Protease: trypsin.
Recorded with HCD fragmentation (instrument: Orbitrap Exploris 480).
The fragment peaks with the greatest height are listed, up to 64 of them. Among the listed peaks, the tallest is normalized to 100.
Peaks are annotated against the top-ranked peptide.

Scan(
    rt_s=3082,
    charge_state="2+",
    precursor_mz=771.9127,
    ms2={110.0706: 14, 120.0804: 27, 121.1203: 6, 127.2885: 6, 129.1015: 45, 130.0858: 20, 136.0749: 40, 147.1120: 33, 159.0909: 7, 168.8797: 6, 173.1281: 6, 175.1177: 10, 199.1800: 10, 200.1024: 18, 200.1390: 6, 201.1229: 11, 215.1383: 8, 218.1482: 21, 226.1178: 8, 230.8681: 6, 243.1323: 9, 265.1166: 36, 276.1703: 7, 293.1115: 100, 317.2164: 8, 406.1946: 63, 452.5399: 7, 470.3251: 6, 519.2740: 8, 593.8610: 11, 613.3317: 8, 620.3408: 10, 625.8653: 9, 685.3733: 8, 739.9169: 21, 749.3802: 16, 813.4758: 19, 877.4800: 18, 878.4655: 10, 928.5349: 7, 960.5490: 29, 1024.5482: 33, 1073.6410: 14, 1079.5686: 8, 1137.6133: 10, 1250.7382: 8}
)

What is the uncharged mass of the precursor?
(m/z − 1.00728) × 2 = 1541.811 Da.

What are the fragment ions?
120.08 F immonium | 129.10 y1-H2O | 130.09 y1-NH3 | 136.07 Y immonium | 147.11 y1 | 200.14 y2-H2O | 201.12 y2-NH3 | 215.14 int(EL-CO) | 218.15 y2 | 243.13 int(EL) | 265.12 a2 | 276.17 int(FK) | 293.11 b2 | 317.22 y3 | 406.19 b3 | 519.27 b4 | 593.86 y11-CH4SO^2 | 620.34 y6 | 625.87 y11^2 | 739.92 p-CH4SO^2 | 749.38 y7 | 813.48 y8-CH4SO | 877.48 y8 | 960.55 y9-CH4SO | 1024.55 y9 | 1079.57 b9 | 1137.61 y10

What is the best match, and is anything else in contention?
- YELLFKEGVM(ox)VAK - almost certain, 99%

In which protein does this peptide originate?
Small ribosomal subunit protein eS10 (RPS10, P46783), residues 12 to 24.

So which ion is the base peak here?
You are looking at b2 at m/z 293.1115, which corresponds to the first 2 residues (YE), charge 1+.

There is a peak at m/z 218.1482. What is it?
That peak, m/z 218.1482, is y2: the last 2 residues (AK), charge 1+.

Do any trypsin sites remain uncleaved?
Missed cleavage count: 1; located after K6.